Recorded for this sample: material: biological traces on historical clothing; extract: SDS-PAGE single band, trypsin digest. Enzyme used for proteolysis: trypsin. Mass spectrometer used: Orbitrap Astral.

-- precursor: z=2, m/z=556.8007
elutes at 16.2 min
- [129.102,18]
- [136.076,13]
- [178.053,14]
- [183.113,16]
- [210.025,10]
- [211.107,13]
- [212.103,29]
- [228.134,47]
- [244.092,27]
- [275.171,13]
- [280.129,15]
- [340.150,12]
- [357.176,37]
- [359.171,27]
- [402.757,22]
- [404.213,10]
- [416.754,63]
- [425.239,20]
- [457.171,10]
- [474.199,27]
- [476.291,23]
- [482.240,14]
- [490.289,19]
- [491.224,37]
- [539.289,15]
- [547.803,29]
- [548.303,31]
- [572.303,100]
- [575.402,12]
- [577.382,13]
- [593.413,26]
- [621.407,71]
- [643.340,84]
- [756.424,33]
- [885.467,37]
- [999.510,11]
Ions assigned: 275.171 y3 +GAK; 404.213 y4 +E; 572.303 y6 +PA; 643.340 y7 +A; 756.424 y8 +L; 885.467 y9 +E; 999.510 y10 +N; 228.134 b2 +LN; 357.176 b3 +E; 129.102 y1-H2O; 211.107 b2-NH3; 340.150 b3-NH3; 244.092 NE internal
Sequence: LNELAPAEGAK
Est. probability: 0.99
Modifications: none; Elemental formula: C48H81N13O17; Calculated mass: 1111.5873 Da; Intensity explained: 44%; Cleavages seen: 7 of 10; Precursor neutral mass: 1111.587 Da; Order taken from the database: P6-A7, G9-K11